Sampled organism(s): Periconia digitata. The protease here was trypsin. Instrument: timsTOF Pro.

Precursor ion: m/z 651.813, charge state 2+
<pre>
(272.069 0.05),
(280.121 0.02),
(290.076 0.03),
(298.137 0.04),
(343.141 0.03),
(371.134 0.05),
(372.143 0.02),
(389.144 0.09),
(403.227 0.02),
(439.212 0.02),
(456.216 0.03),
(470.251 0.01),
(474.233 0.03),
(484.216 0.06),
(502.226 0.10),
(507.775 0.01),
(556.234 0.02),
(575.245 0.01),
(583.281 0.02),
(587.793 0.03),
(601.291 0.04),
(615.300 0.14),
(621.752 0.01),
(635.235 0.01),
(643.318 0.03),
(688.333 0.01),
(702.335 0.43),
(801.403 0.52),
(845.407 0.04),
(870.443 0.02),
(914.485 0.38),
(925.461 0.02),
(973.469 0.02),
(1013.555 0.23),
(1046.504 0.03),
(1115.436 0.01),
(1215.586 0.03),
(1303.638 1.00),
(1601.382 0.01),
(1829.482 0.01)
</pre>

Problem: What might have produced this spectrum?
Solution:
1) EC(+57.02)VIVSPDAGGAK	99%

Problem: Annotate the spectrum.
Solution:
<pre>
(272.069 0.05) [b2-18],
(280.121 0.02) [?],
(290.076 0.03) [b2],
(298.137 0.04) [?],
(343.141 0.03) [?],
(371.134 0.05) [b3-18],
(372.143 0.02) [?],
(389.144 0.09) [b3],
(403.227 0.02) [y5],
(439.212 0.02) [?],
(456.216 0.03) [?],
(470.251 0.01) [?],
(474.233 0.03) [a4],
(484.216 0.06) [b4-18],
(502.226 0.10) [b4],
(507.775 0.01) [?],
(556.234 0.02) [?],
(575.245 0.01) [?],
(583.281 0.02) [b5-18],
(587.793 0.03) [?],
(601.291 0.04) [b5],
(615.300 0.14) [y7],
(621.752 0.01) [?],
(635.235 0.01) [?],
(643.318 0.03) [?],
(688.333 0.01) [b6],
(702.335 0.43) [y8],
(801.403 0.52) [y9],
(845.407 0.04) [?],
(870.443 0.02) [?],
(914.485 0.38) [y10],
(925.461 0.02) [?],
(973.469 0.02) [?],
(1013.555 0.23) [y11],
(1046.504 0.03) [?],
(1115.436 0.01) [?],
(1215.586 0.03) [?],
(1303.638 1.00) [?],
(1601.382 0.01) [?],
(1829.482 0.01) [?]
</pre>

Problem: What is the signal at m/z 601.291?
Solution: The signal at m/z 601.291 is annotated b5: the first 5 residues (ECVIV), charge 1+.

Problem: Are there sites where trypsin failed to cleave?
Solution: Zero.